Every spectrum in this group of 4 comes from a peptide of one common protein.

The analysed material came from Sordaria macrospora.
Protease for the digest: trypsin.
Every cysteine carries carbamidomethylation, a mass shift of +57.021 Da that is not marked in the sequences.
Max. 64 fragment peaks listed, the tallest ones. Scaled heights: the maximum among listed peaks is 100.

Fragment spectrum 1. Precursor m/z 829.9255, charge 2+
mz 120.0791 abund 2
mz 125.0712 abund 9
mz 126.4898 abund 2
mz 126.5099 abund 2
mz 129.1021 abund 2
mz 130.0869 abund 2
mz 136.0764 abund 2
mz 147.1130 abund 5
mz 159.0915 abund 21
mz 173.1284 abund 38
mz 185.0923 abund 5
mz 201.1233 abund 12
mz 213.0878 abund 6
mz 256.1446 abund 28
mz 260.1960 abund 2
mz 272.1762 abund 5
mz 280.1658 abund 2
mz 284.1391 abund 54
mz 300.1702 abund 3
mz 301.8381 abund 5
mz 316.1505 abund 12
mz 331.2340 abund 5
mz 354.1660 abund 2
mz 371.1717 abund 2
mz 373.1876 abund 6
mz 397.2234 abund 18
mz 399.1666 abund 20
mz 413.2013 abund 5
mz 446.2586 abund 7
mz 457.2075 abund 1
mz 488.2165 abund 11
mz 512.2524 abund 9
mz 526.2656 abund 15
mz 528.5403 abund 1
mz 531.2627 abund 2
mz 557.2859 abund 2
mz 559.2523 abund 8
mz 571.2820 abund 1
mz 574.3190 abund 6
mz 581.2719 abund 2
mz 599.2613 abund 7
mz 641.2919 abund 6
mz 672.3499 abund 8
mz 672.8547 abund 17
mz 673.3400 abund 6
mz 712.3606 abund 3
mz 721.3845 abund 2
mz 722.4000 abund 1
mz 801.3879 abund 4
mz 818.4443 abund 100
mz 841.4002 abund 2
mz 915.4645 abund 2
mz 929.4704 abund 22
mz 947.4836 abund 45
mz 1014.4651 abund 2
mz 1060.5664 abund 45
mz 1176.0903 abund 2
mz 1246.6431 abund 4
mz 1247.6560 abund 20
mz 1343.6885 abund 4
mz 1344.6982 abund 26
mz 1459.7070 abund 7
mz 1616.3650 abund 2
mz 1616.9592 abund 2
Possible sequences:
#1 SIDPWLEPFQDALK (0.99)
Annotated peaks: {"120.08": "imm F", "129.10": "y1-H2O", "130.09": "y1-NH3", "147.11": "y1", "159.09": "imm W", "173.13": "a2", "185.09": "DP-CO internal", "201.12": "b2", "213.09": "DP internal", "256.14": "PW-CO internal", "260.20": "y2", "272.18": "WL-CO internal", "284.14": "PW internal", "300.17": "WL internal", "316.15": "b3", "331.23": "y3", "373.19": "PFQ internal", "397.22": "PWL internal", "399.17": "DPW internal", "413.20": "b4", "446.26": "y4", "488.22": "PFQD internal", "512.25": "IDPW internal", "526.27": "PWLE internal", "557.29": "y5-NH3", "559.25": "PFQDA internal", "574.32": "y5", "581.27": "b5-H2O", "672.35": "y11 2+", "712.36": "b6", "721.38": "y6", "818.44": "y7", "841.40": "b7", "929.47": "y8-H2O", "947.48": "y8", "1060.57": "y9", "1246.64": "y10", "1343.69": "y11"}

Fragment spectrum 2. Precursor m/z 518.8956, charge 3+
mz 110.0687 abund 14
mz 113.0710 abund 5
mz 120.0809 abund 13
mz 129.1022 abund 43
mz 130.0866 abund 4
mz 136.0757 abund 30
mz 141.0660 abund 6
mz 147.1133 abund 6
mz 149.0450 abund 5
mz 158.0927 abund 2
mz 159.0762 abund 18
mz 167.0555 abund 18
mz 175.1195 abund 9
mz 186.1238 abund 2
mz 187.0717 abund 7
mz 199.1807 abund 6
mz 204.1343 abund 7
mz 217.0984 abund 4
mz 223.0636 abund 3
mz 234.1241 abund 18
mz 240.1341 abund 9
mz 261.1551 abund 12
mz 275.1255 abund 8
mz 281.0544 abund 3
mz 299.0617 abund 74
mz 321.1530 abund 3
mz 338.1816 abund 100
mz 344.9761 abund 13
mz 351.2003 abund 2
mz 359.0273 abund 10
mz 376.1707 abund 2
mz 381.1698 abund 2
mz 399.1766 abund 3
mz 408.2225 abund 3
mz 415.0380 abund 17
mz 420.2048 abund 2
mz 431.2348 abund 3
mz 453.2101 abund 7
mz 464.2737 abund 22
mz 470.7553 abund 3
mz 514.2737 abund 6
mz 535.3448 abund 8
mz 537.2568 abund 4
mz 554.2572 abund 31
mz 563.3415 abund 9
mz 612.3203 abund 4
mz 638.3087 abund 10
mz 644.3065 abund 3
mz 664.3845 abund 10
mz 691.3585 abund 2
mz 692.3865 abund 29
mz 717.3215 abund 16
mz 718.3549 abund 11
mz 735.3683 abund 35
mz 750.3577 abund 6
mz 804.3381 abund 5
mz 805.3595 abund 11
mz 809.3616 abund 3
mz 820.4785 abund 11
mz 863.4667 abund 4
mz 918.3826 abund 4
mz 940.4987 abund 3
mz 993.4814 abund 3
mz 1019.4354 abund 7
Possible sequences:
#1 NFHHTNSYTDYR (0.99)
Annotated peaks: {"110.07": "imm H", "120.08": "imm F", "136.08": "imm Y", "158.09": "y1-NH3", "175.12": "y1", "234.12": "a2", "321.15": "y2-NH3", "338.18": "y2", "376.17": "b6 2+", "381.17": "b3-H2O", "399.18": "b3", "453.21": "y3", "554.26": "y4", "717.32": "y5", "804.34": "y6", "918.38": "y7", "1019.44": "y8"}

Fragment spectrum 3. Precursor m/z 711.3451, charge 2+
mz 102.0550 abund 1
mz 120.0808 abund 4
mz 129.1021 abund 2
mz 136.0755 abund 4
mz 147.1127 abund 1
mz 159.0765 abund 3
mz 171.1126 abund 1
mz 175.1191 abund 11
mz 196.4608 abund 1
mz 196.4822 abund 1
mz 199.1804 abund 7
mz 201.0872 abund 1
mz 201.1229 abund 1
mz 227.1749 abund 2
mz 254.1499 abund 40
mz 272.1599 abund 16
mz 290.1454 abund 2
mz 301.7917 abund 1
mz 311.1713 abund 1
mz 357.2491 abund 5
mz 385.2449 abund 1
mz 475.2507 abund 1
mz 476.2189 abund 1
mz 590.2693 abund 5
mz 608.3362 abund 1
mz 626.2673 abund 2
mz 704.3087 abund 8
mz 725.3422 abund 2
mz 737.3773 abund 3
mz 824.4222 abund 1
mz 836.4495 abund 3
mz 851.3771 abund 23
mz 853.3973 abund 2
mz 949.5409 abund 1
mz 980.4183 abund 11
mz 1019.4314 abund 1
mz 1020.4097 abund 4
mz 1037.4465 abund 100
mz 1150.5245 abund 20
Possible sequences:
#1 ASLIGEFNNWDR (0.99)
Annotated peaks: {"102.06": "imm E", "120.08": "imm F", "159.08": "b2", "171.11": "IG internal", "175.12": "y1", "199.18": "LI-CO internal", "201.12": "SL internal", "227.17": "LI internal", "254.15": "b3-H2O", "272.16": "b3", "290.15": "y2", "357.25": "a4", "385.24": "b4", "476.22": "y3", "590.27": "y4", "704.31": "y5", "851.38": "y6", "980.42": "y7", "1019.43": "y8-H2O", "1020.41": "y8-NH3", "1037.45": "y8", "1150.52": "y9"}

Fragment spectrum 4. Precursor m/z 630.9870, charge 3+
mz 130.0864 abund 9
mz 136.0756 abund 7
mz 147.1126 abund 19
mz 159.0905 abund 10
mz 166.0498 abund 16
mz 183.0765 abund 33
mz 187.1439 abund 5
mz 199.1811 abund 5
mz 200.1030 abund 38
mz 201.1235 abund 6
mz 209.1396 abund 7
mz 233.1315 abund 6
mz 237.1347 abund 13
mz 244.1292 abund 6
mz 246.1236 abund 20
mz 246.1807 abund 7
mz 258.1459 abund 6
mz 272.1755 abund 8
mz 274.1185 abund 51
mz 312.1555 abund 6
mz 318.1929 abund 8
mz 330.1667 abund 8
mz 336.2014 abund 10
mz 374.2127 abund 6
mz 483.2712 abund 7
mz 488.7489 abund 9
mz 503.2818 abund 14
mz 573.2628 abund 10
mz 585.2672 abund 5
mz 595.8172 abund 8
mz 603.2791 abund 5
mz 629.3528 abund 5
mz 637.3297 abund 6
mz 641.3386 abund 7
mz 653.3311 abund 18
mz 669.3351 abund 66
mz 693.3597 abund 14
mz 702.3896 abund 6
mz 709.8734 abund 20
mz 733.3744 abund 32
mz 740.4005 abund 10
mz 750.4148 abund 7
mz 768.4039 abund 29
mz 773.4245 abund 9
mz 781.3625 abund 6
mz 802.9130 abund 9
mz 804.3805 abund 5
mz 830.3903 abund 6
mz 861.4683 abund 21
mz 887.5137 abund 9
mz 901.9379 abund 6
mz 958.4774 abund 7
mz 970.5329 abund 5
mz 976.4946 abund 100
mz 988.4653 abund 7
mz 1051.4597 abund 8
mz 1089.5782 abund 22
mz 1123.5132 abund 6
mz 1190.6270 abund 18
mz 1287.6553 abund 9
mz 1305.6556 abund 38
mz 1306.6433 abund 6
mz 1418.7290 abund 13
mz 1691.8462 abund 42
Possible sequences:
#1 AQSWIDTIN(deam)KTEGGLEK (0.99)
Annotated peaks: {"130.09": "y1-NH3", "147.11": "y1", "159.09": "imm W", "183.08": "b2-NH3", "200.10": "b2", "244.13": "N(deam)K internal", "246.12": "SW-CO internal", "258.15": "y2-H2O", "274.12": "SW internal", "312.16": "IDT-H2O internal", "330.17": "IDT internal", "488.75": "y9 2+", "503.28": "y5", "595.82": "y11 2+", "653.33": "y12 2+", "709.87": "y13 2+", "733.37": "y7", "802.91": "y14 2+", "861.47": "y8", "901.94": "y16-NH3 2+", "958.48": "y9-H2O", "976.49": "y9", "1089.58": "y10", "1190.63": "y11", "1305.66": "y12", "1418.73": "y13", "1691.85": "y15"}

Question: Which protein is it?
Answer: 1,4-alpha-glucan-branching enzyme (SMACR_04163, A0A8S8ZS78).

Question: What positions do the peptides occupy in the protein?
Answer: SIDPWLEPFQDALK (33-46), AQSWIDTINKTEGGLEK (52-68), ASLIGEFNNWDR (98-109), NFHHTNSYTDYR (629-640).

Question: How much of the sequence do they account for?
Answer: covered=55; length=706 residues; coverage=8%